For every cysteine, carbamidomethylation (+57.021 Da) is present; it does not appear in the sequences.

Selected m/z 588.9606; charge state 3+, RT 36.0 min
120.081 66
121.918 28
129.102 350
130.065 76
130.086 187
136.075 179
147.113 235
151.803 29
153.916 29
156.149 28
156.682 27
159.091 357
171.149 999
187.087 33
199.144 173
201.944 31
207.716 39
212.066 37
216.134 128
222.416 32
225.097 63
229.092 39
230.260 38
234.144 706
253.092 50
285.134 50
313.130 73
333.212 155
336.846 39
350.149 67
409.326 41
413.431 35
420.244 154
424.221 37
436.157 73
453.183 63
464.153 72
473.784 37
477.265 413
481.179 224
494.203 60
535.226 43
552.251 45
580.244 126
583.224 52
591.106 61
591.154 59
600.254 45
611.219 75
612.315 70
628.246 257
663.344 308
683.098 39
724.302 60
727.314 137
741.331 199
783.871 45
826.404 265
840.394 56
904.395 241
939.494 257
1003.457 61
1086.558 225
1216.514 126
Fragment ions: y1 at 147.113 | y2 at 234.144 | y3 at 333.212 | y4 at 420.244 | y5 at 477.265 | y6 at 663.344 | y7 at 826.404 | y8 at 939.494 | y9 at 1086.558 | y10++ at 612.315 | y13++ at 783.871 | b2 at 199.144 | y1-H2O at 129.102 | y1-NH3 at 130.086 | y2-H2O at 216.134 | a2 at 171.149 | internal DH-CO at 225.097 | internal NN at 229.092 | internal DH at 253.092 | internal HF at 285.134 | internal YW at 350.149 | internal FLY at 424.221 | internal NNDH at 481.179 | internal YWGS at 494.203 | immonium F at 120.081 | immonium Y at 136.075 | immonium W at 159.091
Peptide matches:
* VVNNDHFLYWGSVSK (very strong, 99%)
Mods: none; Monoisotopic mass: 1763.8631 Da; Precursor mass error: -1.8 ppm; Matched intensity: 70%; Bonds covered: 11 of 14; Stretches of unproven order: N3-D5

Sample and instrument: The peptides come from proteins digested with trypsin. Analysis was carried out on Orbitrap Fusion.